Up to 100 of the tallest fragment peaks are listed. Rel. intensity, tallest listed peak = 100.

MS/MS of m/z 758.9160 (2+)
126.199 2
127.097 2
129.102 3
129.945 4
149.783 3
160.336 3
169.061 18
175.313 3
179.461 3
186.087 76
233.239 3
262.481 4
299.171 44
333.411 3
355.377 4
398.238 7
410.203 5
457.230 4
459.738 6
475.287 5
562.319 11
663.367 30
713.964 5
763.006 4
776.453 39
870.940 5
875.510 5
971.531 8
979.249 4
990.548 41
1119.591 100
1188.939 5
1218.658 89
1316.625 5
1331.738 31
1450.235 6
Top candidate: GQIVEDVLTSGLSAK (near certain, 99%)
Monoisotopic mass: 1515.8144 Da; Explained intensity: 85%; Precursor neutral mass: 1515.817 Da; Order not fixed by the main ion series: G1-Q2, G11-K15
Annotated peaks: y5 475.29, y6 562.32, y7 663.37, y8 776.45, y9 875.51, y10 990.55, y11 1119.59, y12 1218.66, y13 1331.74, b2 186.09, b3 299.17, b4 398.24, y1-H2O 129.10, b2-NH3 169.06, internal IVED 457.23

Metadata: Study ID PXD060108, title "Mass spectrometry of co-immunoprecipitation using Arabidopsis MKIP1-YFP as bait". Material from Arabidopsis thaliana was analysed. Conditions of this sample: strain: Col-0; extract: anti-YFP co-immunoprecipitate. Proteins were cut into peptides with trypsin. Which instrument? Q Exactive. The software merged each recognised isotope cluster into one peak at charge 1.